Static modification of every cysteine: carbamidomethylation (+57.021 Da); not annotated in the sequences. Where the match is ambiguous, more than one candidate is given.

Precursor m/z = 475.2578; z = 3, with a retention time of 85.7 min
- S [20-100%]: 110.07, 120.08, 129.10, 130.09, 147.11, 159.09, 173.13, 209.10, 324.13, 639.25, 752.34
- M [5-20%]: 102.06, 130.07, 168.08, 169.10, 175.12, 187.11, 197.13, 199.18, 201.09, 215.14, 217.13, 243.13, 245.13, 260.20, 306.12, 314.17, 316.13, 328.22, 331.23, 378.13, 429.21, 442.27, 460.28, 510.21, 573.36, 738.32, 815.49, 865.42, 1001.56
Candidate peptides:
  VDAHWELIEAIK (0.99)
Mass error: +0.6 ppm
Cleavages seen: 8 of 11
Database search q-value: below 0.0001
Observed mass: 1422.752 Da
Order not fixed by the main ion series: V1-H4
Fragment assignments: y1 = 147.11, y2 = 260.20, y3 = 331.23, y4 = 460.28, y5 = 573.36, y7 = 815.49, y8 = 1001.56, b6 = 738.32, y1-H2O = 129.10, y1-NH3 = 130.09, y4-H2O = 442.27, a2 = 187.11, internal EA = 201.09, internal AH = 209.10, internal EL-CO = 215.14, internal EL = 243.13, internal IEA = 314.17, internal WE = 316.13, internal DAH = 324.13, internal WEL = 429.21, internal DAHW = 510.21, imm(E) = 102.06, imm(H) = 110.07, imm(W) = 159.09

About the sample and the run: Species of origin: Staphylococcus aureus. Protein digestion was performed with trypsin. Recorded on Q Exactive HF.